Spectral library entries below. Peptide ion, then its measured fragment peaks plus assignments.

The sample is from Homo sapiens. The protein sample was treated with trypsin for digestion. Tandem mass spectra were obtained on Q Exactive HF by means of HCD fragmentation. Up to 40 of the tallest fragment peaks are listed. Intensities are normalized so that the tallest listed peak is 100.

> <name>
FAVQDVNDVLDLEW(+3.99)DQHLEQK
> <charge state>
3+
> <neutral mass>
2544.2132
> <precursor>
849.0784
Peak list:
m/z 147.113, abundance 12, assignment y1; m/z 175.120, abundance 12; m/z 185.129, abundance 18; m/z 187.108, abundance 15, assignment internal-DV-CO; m/z 191.118, abundance 63, assignment a2; m/z 199.180, abundance 48; m/z 211.108, abundance 13; m/z 212.223, abundance 21; m/z 215.103, abundance 20, assignment internal-DV; m/z 219.113, abundance 100, assignment b2
m/z 227.175, abundance 42; m/z 228.134, abundance 46, assignment internal-VQ; m/z 230.077, abundance 20, assignment internal-ND; m/z 244.092, abundance 23, assignment internal-QD; m/z 258.145, abundance 14, assignment y2-NH3; m/z 298.212, abundance 63; m/z 318.181, abundance 15, assignment b3; m/z 329.145, abundance 43, assignment internal-DVN; m/z 343.161, abundance 33, assignment internal-VQD; m/z 386.204, abundance 18, assignment y3-H2O
m/z 411.296, abundance 14; m/z 444.172, abundance 22, assignment internal-DVND; m/z 450.212, abundance 12; m/z 517.300, abundance 12, assignment y4; m/z 543.239, abundance 13; m/z 555.207, abundance 27; m/z 654.370, abundance 22; m/z 664.349, abundance 12; m/z 751.350, abundance 14; m/z 765.383, abundance 14, assignment y6-NH3
m/z 782.414, abundance 15, assignment y6; m/z 897.446, abundance 18, assignment y7; m/z 975.434, abundance 14; m/z 1087.517, abundance 22, assignment y8; m/z 1216.561, abundance 25; m/z 1277.622, abundance 22; m/z 1329.641, abundance 19, assignment y10; m/z 1364.647, abundance 33; m/z 1444.669, abundance 32, assignment y11; m/z 1557.752, abundance 26, assignment y12
Estimated confidence: very likely